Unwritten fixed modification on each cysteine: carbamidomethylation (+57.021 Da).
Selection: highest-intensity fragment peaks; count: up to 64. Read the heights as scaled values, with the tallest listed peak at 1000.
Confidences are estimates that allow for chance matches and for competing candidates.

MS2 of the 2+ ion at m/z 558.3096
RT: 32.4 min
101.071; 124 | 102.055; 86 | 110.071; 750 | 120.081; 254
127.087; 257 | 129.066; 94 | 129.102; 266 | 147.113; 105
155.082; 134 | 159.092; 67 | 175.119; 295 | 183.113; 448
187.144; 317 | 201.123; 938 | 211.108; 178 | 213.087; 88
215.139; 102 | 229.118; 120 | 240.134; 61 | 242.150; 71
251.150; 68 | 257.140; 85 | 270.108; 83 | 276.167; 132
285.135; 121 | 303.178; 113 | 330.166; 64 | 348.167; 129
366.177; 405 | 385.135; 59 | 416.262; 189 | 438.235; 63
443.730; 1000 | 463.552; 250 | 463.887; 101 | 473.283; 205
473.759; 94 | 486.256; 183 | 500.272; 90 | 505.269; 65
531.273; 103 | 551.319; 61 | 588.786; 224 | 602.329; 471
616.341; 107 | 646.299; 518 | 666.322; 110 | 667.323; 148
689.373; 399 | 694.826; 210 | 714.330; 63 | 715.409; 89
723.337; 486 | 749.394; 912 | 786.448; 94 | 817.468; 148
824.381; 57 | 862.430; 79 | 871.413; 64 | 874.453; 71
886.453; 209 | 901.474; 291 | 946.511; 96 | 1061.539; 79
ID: TLDAVELAQR - 75%
Fragment assignments:
m/z 101.071: immonium Q
m/z 102.055: immonium E
m/z 175.119: y1
m/z 187.144: a2
m/z 215.139: b2
m/z 303.178: y2
m/z 330.166: b3
m/z 500.272: b5
m/z 616.341: y5
m/z 715.409: y6
m/z 786.448: y7
m/z 901.474: y8

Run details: For digestion, trypsin was used. Instrument used: Orbitrap Exploris 480. Fragmentation used: HCD.